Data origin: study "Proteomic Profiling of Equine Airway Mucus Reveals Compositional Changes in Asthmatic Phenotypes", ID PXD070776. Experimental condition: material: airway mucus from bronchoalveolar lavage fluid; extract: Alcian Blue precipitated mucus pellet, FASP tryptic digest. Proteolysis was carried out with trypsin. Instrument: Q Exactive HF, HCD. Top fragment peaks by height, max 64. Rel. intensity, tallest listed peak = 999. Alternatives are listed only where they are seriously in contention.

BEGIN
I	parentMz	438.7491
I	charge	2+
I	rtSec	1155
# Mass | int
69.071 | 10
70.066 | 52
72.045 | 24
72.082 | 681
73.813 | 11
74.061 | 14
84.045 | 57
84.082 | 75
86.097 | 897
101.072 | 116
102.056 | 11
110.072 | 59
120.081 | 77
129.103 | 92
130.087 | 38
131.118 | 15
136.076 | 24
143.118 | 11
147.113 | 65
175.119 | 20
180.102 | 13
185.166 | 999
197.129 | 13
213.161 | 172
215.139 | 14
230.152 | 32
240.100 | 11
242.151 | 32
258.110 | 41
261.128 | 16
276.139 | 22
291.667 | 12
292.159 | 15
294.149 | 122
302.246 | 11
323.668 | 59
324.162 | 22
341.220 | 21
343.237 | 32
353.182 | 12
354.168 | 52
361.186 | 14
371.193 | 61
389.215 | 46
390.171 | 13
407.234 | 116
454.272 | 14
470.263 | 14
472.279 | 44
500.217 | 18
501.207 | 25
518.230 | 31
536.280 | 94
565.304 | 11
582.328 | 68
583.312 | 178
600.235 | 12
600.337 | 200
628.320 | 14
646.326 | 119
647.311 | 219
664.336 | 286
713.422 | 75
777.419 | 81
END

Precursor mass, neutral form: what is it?
With 1.00728 as the proton mass, (m/z − 1.00728) × 2 = 875.484 Da.

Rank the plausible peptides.
1. VIQELM[+15.9949]K - 99%

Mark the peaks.
72.082 -> immonium V, 84.045 -> immonium E-H2O, 84.082 -> immonium K-NH3, 86.097 -> immonium L/I, 101.072 -> immonium Q, 102.056 -> immonium E, 129.103 -> y1-H2O, 130.087 -> y1-NH3, 147.113 -> y1, 185.166 -> a2, 213.161 -> b2, 230.152 -> y2-CH4SO, 240.100 -> internal-QE-H2O, 242.151 -> internal-IQ, 258.110 -> internal-QE, 261.128 -> internal-LM[+15.9949], 276.139 -> y2-H2O, 294.149 -> y2, 323.668 -> y5-H2O^2, 324.162 -> y5-NH3^2, 341.220 -> b3, 343.237 -> y3-CH4SO, 353.182 -> internal-IQE-H2O, 371.193 -> internal-IQE, 389.215 -> y6^2, 390.171 -> internal-ELM[+15.9949], 407.234 -> y3, 470.263 -> b4, 472.279 -> y4-CH4SO, 518.230 -> internal-QELM[+15.9949], 536.280 -> y4, 600.337 -> y5-CH4SO, 646.326 -> y5-H2O, 647.311 -> y5-NH3, 664.336 -> y5, 713.422 -> y6-CH4SO, 777.419 -> y6

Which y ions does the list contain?
y1, y2, y3, y4, y5 and y6.

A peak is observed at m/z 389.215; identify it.
It is y6^2 at m/z 389.215: the last 6 residues (IQELMK), charge 2+.

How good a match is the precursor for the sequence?
Theoretical m/z 438.7466; mass error +5.7 ppm.

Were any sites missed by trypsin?
No missed sites.